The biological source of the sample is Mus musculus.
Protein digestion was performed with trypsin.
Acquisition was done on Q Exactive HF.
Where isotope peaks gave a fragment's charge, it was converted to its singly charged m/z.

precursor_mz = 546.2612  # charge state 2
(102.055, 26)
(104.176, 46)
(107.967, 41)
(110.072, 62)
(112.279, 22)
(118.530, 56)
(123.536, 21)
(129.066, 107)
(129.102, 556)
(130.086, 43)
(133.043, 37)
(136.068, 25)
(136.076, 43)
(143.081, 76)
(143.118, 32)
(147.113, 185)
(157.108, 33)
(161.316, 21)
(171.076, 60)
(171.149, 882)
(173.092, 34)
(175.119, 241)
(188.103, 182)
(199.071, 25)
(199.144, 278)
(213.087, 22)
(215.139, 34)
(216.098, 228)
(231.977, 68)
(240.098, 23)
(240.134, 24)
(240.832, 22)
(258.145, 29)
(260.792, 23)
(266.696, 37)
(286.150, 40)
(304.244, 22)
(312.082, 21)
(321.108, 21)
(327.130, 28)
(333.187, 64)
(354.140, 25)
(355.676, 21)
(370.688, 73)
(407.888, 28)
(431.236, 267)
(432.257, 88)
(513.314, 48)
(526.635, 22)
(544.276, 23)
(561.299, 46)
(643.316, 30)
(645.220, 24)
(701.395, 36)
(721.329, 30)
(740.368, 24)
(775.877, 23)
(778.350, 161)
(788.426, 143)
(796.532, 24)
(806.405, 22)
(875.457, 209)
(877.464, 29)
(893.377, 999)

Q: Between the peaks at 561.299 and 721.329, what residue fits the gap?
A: For a gap of 160.030, the match is cysteine (C) with carbamidomethylation, with residue mass 160.031.

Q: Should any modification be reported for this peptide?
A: Yes, report carbamidomethylation on C5.

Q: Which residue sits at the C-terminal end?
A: Arginine, written R.

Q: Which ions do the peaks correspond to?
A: 175.12 (y1 +R), 333.19 (y3 +AS), 432.26 (y4 +V), 561.30 (y5 +E), 721.33 (y6 +C[Carbamidomethyl]), 778.35 (y7 +G), 893.38 (y8 +D), 199.14 (b2 +VV), 157.11 (y1-H2O), 544.28 (y5-NH3), 171.15 (a2), 240.13 (int. VAS-H2O), 258.15 (int. VAS), 102.06 (imm. E), 133.04 (imm. C(cam))

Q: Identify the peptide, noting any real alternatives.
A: VVDGC[Carbamidomethyl]EVASR
Certainty: almost certain, 99%

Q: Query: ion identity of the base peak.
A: The ion y8 accounts for m/z 893.377: the last 8 residues (DGCEVASR), charge 1+.

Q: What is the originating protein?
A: Kinesin-like protein KIF26A (Kif26a, Q52KG5), residues 1278 to 1287.

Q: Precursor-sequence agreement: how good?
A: Theoretical m/z = 546.2611, thus error = +0.1 ppm.

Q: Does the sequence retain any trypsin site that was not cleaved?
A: None present.